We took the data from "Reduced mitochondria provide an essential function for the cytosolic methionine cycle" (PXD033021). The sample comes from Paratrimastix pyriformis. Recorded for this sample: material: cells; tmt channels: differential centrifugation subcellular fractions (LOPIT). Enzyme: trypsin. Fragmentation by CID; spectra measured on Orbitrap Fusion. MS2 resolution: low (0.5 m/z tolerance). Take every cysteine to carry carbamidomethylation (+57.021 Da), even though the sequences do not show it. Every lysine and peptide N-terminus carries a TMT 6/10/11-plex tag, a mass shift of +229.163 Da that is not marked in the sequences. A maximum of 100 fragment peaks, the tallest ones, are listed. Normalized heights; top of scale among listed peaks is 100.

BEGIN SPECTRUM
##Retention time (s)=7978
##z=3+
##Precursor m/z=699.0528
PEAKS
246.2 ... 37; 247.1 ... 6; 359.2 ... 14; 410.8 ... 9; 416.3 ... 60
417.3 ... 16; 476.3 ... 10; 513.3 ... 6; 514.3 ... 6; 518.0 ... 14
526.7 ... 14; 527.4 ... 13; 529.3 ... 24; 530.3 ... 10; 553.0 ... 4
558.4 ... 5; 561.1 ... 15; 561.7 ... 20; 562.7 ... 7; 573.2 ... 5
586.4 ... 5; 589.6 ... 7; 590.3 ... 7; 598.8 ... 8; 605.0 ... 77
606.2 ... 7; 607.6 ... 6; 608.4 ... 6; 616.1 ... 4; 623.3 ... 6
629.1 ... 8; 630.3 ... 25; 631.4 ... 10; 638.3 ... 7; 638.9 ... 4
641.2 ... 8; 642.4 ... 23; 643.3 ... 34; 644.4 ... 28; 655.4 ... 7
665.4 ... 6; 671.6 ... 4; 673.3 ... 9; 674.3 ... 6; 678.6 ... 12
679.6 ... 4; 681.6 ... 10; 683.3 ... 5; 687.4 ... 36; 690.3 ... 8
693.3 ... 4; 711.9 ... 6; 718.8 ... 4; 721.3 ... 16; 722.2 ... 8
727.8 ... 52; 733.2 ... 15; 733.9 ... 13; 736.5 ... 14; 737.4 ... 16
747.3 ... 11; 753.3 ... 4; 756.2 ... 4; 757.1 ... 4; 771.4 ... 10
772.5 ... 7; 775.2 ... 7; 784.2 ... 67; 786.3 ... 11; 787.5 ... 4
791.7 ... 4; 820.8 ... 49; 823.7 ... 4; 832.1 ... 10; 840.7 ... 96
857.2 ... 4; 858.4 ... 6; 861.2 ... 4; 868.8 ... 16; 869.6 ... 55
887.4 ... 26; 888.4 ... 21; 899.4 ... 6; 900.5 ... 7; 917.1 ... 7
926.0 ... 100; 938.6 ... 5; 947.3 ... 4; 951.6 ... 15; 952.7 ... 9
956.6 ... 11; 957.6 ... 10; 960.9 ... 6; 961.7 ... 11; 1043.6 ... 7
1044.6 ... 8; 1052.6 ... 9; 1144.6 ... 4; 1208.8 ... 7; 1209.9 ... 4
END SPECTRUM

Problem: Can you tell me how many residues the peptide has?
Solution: It has 17 residues.

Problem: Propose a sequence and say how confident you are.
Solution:
1. NYTLVMTSGQEIIGIAR (99%)

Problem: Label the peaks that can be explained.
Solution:
m/z 926.0: b15++
m/z 840.7: b13++
m/z 784.2: b12++
m/z 416.3: y4+
m/z 727.8: b11++
m/z 820.8: b5+
m/z 246.2: y2+
m/z 529.3: y5+
m/z 642.4: y6+
m/z 417.3: y4+ isotope
m/z 721.3: b4+
m/z 951.6: b6+
m/z 359.2: y3+
m/z 956.6: y9+
m/z 530.3: y5+ isotope
m/z 771.4: y7+
m/z 952.7: b6+ isotope
m/z 1052.6: b7+
m/z 598.8: b9++
m/z 722.2: b4+ isotope
m/z 1043.6: y10+
m/z 608.4: b3+
m/z 1144.6: y11+

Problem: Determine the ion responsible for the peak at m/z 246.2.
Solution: That's y2+ at m/z 246.2, in other words the last 2 residues (AR), charge 1+.